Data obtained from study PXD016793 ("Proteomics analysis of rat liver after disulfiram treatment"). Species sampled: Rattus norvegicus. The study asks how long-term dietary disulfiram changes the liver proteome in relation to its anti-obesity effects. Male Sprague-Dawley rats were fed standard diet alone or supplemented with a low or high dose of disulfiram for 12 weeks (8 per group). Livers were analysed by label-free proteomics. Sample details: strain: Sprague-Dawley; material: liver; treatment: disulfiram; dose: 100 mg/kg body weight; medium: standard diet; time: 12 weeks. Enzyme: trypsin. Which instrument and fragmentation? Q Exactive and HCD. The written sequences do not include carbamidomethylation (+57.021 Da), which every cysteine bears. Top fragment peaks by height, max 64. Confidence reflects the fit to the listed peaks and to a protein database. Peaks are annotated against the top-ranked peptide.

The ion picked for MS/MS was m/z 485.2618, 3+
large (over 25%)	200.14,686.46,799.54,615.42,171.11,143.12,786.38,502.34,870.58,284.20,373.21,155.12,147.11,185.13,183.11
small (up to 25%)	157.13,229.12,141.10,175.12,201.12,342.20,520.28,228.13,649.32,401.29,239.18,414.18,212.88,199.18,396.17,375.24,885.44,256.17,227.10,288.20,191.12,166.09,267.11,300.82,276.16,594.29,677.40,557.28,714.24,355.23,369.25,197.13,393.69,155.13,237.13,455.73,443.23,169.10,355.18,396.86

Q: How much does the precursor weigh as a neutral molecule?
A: Computed: 1452.764 Da. Method: (m/z − 1.00728) × 3.

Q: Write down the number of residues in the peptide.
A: Residues: 12.

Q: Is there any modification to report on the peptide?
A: Negative.

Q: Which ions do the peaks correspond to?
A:
  147.11 y1 +K
  276.16 y2 +E
  373.21 y3 +P
  520.28 y4 +F
  649.32 y5 +E
  786.38 y6 +H
  393.69 y6++
  885.44 y7 +V
  443.23 y7++
  557.28 y9++ +DL
  228.13 b2 +NI
  200.14 a2
  342.20 int. ILD
  396.17 int. HEF-H2O
  414.18 int. HEF

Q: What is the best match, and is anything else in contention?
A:
- NILDLVHEFPEK, 0.99
Another precursor seems to contribute: VAIALTLLR, 2+, precursor 485.33. Ions: b2 171.11, y1 175.12, b3 284.20, y2 288.20, b4 355.23, y3 401.29, y4 502.34, y5 615.42, y6 686.46, y7 799.54, y8 870.58